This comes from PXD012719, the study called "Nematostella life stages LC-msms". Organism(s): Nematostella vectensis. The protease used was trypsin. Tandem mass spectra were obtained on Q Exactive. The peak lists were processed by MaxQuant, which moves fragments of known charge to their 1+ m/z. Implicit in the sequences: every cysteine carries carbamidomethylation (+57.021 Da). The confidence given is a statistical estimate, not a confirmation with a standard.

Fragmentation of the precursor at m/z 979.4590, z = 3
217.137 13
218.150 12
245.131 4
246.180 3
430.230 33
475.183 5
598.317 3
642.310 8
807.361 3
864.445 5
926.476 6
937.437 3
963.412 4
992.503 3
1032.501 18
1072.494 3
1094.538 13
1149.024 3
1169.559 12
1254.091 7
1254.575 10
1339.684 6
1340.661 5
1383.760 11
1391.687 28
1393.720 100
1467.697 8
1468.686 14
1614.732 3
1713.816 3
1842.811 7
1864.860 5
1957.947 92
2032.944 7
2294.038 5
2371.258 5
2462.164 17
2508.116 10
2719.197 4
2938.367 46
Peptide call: MIDDPEDKKPEDWDKPQNIPDPDAK
Confidence: high
Modified residues: none
Calculated monoisotopic mass: 2935.3546 Da
Mass error: +0.2 ppm
Intensity explained: 29%
Protein: Calreticulin (NEMVEDRAFT_v1g61368, A7RK57)
Location: 195-219
Observed mass: 2935.355 Da
Stretches of unproven order: M1-I2, P5-K9, E11-K15, P16-I19, P20-D21, P22-D23, A24-K25
Annotated peaks: 218.150 (y2); 430.230 (y4); 642.310 (y6); 1094.538 (y10); 1864.860 (y16); 2462.164 (y21); 245.131 (b2); 475.183 (b4); 1072.494 (b9); 1169.559 (b10); 1842.811 (b15); 1254.091 (b21^2); 2719.197 (b23); 217.137 (a2); 1468.686 (parent^2); 598.317 (internal PEDKK)